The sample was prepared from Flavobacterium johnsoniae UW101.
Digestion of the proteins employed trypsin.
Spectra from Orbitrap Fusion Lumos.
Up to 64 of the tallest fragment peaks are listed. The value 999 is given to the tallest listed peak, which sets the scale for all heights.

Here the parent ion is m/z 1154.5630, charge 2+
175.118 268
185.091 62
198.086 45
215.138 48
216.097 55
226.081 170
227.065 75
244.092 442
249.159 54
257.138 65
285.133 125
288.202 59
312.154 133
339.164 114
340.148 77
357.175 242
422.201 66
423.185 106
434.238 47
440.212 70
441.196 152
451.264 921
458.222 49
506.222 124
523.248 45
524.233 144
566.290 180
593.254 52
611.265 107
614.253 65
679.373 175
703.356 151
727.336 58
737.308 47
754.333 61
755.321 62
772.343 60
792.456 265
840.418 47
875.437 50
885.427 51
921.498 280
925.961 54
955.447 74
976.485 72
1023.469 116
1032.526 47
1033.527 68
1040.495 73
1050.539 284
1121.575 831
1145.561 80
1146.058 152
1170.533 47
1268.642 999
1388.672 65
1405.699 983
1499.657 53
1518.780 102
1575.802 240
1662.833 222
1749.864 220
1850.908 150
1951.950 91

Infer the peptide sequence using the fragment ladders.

For precursor m/z 1154.5630 and charge 2+: neutral mass 2307.111 Da.

y series, reading in from the C-terminus, initial value water plus a proton (19.018):
y1 175.118: +156.100 = R
y2 288.202: +113.084 = L/I
y3 451.264: +163.062 = Y
y4 566.290: +115.026 = D
y5 679.373: +113.083 = L/I
y6 792.456: +113.083 = L/I
y7 921.498: +129.042 = E
y8 1050.539: +129.041 = E
y9 1121.575: +71.036 = A
y10 1268.642: +147.067 = F
y11 1405.699: +137.057 = H
y12 1518.780: +113.081 = L/I
y13 1575.802: +57.022 = G
y14 1662.833: +87.031 = S
y15 1749.864: +87.031 = S
y16 1850.908: +101.044 = T
y17 1951.950: +101.042 = T
Last y ion to whole peptide (MH+): 356.17 = a gap of unknown composition

From the N-terminus, the b series, with one proton (1.007) as its origin:
b2 244.092: +243.085 = possibly D + Q, or E + N, or G + W (order not shown)
b3 357.175: +113.083 = L/I
b4 458.222: +101.047 = T
b? 1040.495: +582.273 = a gap of unknown composition

What the steps support is [gap 243.085]LTTSSGLHFAEELLDYLR; they leave the rest open. L is written for L/I.

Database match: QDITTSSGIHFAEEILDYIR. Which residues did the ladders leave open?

The gap of 243.085 is QD, calculated 243.086.
Its calculated mass is 2307.138 Da, and the precursor gives 2307.111.

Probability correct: 0.90
Annotated peaks: y(1) (175.118), internal IT (215.138), a(2) (216.097), b(2)-H2O (226.081), b(2)-NH3 (227.065), b(2) (244.092), internal HF-CO (257.138), internal HF (285.133), y(2) (288.202), b(3)-H2O (339.164), b(3)-NH3 (340.148), b(3) (357.175), y(3)-NH3 (434.238), b(4)-H2O (440.212), b(4)-NH3 (441.196), y(3) (451.264), b(4) (458.222), y(4) (566.290), y(5) (679.373), y(11)^2 (703.356), b(8)-H2O (772.343), y(6) (792.456), y(15)^2 (875.437), b(9)-H2O (885.427), y(7) (921.498), y(16)^2 (925.961), y(17)^2 (976.485), b(10)-NH3 (1023.469), y(8)-H2O (1032.526), b(10) (1040.495), y(8) (1050.539), y(9) (1121.575), prec-H2O^2 (1145.561), prec-NH3^2 (1146.058), b(11)-NH3 (1170.533), y(10) (1268.642), y(11)-NH3 (1388.672), y(11) (1405.699), b(14)-NH3 (1499.657), y(12) (1518.780), y(13) (1575.802), y(14) (1662.833), y(15) (1749.864), y(16) (1850.908), y(17) (1951.950)